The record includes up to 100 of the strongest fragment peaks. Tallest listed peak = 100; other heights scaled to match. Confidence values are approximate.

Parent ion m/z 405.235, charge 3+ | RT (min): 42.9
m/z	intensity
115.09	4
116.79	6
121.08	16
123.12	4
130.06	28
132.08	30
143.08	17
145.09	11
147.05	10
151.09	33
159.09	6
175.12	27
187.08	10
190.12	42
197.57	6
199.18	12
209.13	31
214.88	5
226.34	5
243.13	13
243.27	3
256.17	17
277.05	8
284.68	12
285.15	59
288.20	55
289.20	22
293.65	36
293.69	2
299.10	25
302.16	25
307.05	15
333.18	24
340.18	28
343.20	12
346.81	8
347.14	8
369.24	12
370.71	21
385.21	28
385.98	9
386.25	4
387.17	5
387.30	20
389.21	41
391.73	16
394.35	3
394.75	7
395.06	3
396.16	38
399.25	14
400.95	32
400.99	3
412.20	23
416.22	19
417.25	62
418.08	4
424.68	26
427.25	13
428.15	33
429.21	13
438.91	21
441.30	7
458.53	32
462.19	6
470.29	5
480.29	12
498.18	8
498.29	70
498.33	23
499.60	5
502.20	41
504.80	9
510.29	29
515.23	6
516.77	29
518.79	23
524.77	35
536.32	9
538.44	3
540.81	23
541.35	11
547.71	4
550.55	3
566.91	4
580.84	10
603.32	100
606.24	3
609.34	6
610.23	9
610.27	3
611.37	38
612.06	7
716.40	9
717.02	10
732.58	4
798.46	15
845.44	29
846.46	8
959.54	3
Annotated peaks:
175.12: y1
288.20: y2
417.25: y3
209.13: y3^2
603.32: y4
302.16: y4^2
716.40: y5
845.44: y6
536.32: y8^2
143.08: b2
256.17: b3
369.24: b4
498.29: b5
611.37: b6
293.65: y4-NH3^2
480.29: b5-H2O
470.29: a5
427.25: ALLE internal
159.09: immonium W
Leading candidate: AALLELWELR - 99%
Mods: none | Calculated mass: 1212.6867 Da | Intensity explained: 32% | Backbone bonds with an ion: 8 of 9 | From protein: Spectrin alpha chain, non-erythrocytic 1 (SPTAN1, Q13813) | Position in protein: 450-459 | Taxon: Homo sapiens | Residues the ladder does not order: none

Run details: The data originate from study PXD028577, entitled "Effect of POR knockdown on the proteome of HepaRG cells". Species of origin: Homo sapiens. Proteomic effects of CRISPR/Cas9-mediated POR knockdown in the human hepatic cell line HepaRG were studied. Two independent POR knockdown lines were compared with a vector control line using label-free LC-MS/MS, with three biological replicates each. Experimental condition: strain: HepaRG; material: differentiated HepaRG cells. Digested with trypsin. Instrument of acquisition: 6550 iFunnel Q-TOF LC/MS.